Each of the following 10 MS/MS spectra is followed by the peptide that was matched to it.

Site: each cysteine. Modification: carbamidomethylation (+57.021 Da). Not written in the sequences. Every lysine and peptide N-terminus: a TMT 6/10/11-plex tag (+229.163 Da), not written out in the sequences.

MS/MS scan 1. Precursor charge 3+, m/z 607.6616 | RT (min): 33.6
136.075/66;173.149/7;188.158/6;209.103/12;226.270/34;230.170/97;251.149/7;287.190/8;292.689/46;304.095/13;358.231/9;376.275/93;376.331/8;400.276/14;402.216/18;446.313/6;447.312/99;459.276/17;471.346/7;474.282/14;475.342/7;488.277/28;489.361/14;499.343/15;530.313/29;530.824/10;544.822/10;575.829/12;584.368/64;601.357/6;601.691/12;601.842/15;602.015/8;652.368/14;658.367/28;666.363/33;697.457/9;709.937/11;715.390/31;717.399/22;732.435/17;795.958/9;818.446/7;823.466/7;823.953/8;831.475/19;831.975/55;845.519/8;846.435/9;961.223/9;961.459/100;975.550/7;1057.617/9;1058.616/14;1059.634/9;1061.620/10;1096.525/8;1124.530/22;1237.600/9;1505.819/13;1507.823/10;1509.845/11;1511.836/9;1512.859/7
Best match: QTAQGMDYLHAK (high)
What each peak is: y1 (376.275), y2 (447.312), y3 (584.368), y3^2 (292.689), y4 (697.457), y6 (975.550), y6^2 (488.277), b1 (358.231), b2 (459.276), b3 (530.313), b4 (658.367), b5 (715.390), b6 (846.435), b7 (961.459), b8 (1124.530), b9 (1237.600), a8 (1096.525), internal HA (209.103), internal LH (251.149), internal GMD (304.095), imm Y (136.075), tag ion (230.170)

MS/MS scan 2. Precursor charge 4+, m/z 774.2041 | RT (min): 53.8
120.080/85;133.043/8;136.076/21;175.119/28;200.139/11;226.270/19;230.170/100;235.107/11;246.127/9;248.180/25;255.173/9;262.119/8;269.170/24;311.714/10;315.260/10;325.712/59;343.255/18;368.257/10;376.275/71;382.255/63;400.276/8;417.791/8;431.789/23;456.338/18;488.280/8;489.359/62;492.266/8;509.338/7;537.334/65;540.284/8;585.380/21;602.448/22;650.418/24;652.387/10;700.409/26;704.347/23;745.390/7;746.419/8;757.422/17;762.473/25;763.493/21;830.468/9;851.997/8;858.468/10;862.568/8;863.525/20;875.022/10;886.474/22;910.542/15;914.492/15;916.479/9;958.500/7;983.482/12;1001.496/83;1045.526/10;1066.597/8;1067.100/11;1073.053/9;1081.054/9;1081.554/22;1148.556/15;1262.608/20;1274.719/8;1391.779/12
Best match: LGHILVVDEADKAPTNVTCILK (high)
What each peak is: y1 (376.275), y2 (489.359), y3 (602.448), y4 (762.473), y5 (863.525), y9 (1274.719), y15^2 (1067.100), b1 (343.255), b2 (400.276), b3 (537.334), b3^2 (269.170), b4 (650.418), b4^2 (325.712), b5 (763.493), b5^2 (382.255), b6 (862.568), b6^2 (431.789), b11 (1391.779), b12^2 (875.022), b13^2 (910.542), b16^2 (1066.597), a1 (315.260), a3 (509.338), imm C(cam) (133.043), tag ion (230.170)

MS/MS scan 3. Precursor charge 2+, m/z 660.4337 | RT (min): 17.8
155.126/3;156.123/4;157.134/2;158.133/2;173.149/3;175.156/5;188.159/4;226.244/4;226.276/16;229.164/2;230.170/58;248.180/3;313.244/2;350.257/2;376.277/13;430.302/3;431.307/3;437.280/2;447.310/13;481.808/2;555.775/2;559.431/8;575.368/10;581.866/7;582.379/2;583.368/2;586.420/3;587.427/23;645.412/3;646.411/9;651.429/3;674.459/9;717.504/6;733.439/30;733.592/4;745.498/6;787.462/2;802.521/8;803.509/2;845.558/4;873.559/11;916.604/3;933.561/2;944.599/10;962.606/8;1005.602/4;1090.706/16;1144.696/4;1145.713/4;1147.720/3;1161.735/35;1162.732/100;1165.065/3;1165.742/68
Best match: KSAGAAK (high)
What each peak is: y1 (376.277), y2 (447.310), y4 (575.368), y5 (646.411), y6 (733.439), b1 (587.427), b2 (674.459), b3 (745.498), b4 (802.521), b5 (873.559), b5^2 (437.280), b6 (944.599), a1 (559.431), a3 (717.504), a5 (845.558), a6 (916.604), prec-H2O^2 (651.429), tag ion (230.170)

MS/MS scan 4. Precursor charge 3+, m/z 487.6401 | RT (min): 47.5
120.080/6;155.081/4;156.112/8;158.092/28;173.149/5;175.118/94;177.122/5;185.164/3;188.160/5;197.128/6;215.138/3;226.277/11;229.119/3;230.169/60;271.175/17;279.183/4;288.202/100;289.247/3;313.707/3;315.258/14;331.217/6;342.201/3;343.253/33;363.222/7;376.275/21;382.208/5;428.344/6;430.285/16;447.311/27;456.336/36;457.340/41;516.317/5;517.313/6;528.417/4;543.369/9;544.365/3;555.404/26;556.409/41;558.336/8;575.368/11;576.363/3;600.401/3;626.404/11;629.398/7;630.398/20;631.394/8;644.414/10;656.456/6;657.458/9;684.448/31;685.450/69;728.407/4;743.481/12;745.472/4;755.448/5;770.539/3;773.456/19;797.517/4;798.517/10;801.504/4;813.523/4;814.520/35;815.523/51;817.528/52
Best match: TVLTELQAK (fairly high)
What each peak is: y1 (376.275), y2 (447.311), y3 (575.368), y7^2 (516.317), b1 (331.217), b2 (430.285), b3 (543.369), b4 (644.414), b5 (773.456), b4-H2O (626.404), b5-H2O (755.448), tag ion (230.169)

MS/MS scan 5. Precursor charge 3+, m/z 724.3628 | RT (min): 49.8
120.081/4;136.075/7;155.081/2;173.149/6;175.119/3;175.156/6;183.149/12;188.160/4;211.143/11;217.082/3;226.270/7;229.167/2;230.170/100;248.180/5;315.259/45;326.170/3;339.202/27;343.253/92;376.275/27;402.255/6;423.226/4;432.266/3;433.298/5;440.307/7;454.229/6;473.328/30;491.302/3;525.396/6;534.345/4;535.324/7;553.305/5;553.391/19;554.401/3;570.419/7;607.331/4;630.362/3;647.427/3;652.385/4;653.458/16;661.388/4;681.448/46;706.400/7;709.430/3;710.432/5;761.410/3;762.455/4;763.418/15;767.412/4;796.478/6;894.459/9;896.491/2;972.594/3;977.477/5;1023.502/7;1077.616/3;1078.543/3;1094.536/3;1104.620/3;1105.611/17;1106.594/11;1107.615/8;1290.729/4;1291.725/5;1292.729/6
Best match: FETVGMEAATDEGMPK (high)
What each peak is: y1 (376.275), y2 (473.328), y4 (661.388), b3 (607.331), b4 (706.400), b5 (763.418), b6 (894.459), b7 (1023.502), b8 (1094.536), imm F (120.081), tag ion (230.170)

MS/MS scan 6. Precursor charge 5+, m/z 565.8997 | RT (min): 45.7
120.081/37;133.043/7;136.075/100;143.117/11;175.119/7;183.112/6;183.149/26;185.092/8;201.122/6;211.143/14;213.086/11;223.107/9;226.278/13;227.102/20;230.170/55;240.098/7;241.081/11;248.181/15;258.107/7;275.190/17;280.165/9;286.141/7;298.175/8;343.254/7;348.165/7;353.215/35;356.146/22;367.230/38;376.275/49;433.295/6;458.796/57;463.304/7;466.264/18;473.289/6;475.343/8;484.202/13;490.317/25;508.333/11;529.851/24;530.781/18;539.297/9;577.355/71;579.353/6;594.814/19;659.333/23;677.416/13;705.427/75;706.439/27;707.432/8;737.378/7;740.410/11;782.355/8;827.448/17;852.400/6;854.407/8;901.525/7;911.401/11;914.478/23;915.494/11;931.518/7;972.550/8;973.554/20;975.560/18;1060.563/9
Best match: HPLQPEEQEVGIDPLSSYSNK (high)
What each peak is: y1 (376.275), y2 (490.317), y4 (740.410), y5 (827.448), y6 (914.478), b1 (367.230), b3 (577.355), b4 (705.427), b4^2 (353.215), b6 (931.518), b6^2 (466.264), b7 (1060.563), b7^2 (530.781), b8^2 (594.814), b9^2 (659.333), b11^2 (737.378), y2-NH3 (473.289), internal LS-H2O (183.112), internal PL-CO (183.149), internal DP-CO (185.092), internal LS (201.122), internal PL (211.143), internal DP (213.086), internal PE (227.102), internal EQ-H2O (240.098), internal EQ (258.107), internal PLS-H2O (280.165), internal EVG (286.141), internal PLS (298.175), internal PEE (356.146), internal QPEE (484.202), imm Y (136.075), tag ion (230.170)

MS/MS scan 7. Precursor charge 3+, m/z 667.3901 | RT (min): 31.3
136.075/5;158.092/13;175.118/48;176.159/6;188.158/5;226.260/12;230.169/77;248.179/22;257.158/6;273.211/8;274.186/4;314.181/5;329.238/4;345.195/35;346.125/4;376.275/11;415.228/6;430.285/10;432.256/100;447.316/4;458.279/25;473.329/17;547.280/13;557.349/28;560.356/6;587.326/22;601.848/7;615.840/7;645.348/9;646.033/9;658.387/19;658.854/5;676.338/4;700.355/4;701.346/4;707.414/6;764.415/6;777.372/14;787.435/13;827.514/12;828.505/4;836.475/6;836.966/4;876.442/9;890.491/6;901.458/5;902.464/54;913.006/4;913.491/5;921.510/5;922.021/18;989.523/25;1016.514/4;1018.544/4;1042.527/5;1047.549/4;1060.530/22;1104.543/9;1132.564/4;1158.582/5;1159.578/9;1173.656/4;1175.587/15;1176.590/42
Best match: VNEEKDGPISPK (fairly high)
What each peak is: y1 (376.275), y2 (473.329), y3 (560.356), y6 (827.514), y11^2 (836.475), b1 (329.238), b6 (1173.656), b6^2 (587.326), b7^2 (615.840), b10^2 (764.415), tag ion (230.169)

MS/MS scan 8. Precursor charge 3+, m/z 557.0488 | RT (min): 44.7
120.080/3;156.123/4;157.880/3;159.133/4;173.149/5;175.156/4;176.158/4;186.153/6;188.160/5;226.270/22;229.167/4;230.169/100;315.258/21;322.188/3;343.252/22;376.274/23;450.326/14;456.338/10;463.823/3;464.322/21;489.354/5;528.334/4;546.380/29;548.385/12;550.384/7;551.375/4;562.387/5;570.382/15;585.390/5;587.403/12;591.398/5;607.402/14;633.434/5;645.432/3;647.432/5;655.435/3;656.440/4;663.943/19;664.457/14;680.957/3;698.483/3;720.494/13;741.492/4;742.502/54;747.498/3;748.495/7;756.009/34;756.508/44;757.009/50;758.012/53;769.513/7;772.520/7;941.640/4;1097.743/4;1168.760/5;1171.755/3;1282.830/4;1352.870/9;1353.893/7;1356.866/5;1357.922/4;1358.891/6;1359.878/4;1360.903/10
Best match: ILNKPVGLK (high)
What each peak is: y1 (376.274), y2 (489.354), y3 (546.380), y5 (742.502), y6^2 (550.384), y7^2 (607.402), y8^2 (663.943), b1 (343.252), b2 (456.338), b3 (570.382), b4^2 (464.322), b6^2 (562.387), b8^2 (647.432), y8-NH3^2 (655.435), a1 (315.258), prec-NH3^3 (551.375), internal LNK (585.390), tag ion (230.169)

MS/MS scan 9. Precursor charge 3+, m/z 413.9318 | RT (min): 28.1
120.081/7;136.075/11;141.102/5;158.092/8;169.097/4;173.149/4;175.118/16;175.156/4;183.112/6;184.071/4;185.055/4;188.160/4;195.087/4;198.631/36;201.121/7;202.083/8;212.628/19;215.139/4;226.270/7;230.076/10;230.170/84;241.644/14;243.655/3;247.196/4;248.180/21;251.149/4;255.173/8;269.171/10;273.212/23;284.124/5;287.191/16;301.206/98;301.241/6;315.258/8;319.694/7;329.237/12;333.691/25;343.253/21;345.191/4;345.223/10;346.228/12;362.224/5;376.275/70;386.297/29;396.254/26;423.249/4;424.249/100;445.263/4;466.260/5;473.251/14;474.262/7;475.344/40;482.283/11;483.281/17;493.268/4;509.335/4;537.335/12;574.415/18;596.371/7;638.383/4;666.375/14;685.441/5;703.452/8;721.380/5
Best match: GHIEVVK (fairly high); alternatively GHLEVVK (very low)
The I/L forms fit the peaks equally well.
What each peak is (top candidate): y1 (376.275), y2 (475.344), y3 (574.415), y4 (703.452), b1 (287.191), b2 (424.249), b2^2 (212.628), b3 (537.335), b3^2 (269.171), b4 (666.375), b4^2 (333.691), y4-H2O (685.441), a2 (396.254), a3 (509.335), a4 (638.383), tag ion (230.170)

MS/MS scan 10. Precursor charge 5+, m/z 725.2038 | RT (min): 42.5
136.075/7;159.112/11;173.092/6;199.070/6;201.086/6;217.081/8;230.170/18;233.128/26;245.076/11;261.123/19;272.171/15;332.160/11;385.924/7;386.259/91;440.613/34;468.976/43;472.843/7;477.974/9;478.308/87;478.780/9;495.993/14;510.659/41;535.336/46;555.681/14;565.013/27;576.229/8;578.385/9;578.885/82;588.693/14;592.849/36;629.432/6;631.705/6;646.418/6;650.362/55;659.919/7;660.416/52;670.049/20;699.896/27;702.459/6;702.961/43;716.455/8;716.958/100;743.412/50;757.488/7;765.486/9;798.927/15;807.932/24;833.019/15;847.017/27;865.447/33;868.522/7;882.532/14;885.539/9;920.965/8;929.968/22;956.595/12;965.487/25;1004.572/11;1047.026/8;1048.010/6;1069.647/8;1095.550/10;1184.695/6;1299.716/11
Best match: KKPDYLPYAEDESVDDLAQQKPR (high)
What each peak is: y2 (272.171), y3 (629.432), y4 (757.488), y5 (885.539), y7^2 (535.336), y8 (1184.695), y8^2 (592.849), y9 (1299.716), y9^2 (650.362), y10^2 (699.896), y11^2 (743.412), y12^2 (807.932), y13^2 (865.447), y14^2 (929.968), y15^2 (965.487), y16^2 (1047.026), y17^2 (1095.550), b2^2 (472.843), b4^2 (578.885), b4^3 (386.259), b5^2 (660.416), b5^3 (440.613), b6^2 (716.958), b6^3 (478.308), b7^2 (765.486), b7^3 (510.659), b8^2 (847.017), b8^3 (565.013), b9^2 (882.532), b9^3 (588.693), b10^3 (631.705), b11^2 (1004.572), b11^3 (670.049), y5-NH3 (868.522), y12-H2O^2 (798.927), y14-H2O^2 (920.965), internal AE-CO (173.092), internal ES-H2O (199.070), internal AE (201.086), internal ES (217.081), internal PY-CO (233.128), internal ED (245.076), internal PY (261.123), internal PYA (332.160), internal PYAED (576.229), imm Y (136.075), tag ion (230.170)

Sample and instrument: Species of origin: Homo sapiens. Recorded for this sample: strain: SaOS-2; material: osteosarcoma cells; tmt mix: MST4 overexpression and empty vector control, three replicates each. The proteins underwent trypsin digestion. Tandem mass spectra were obtained on Orbitrap Fusion by means of HCD fragmentation.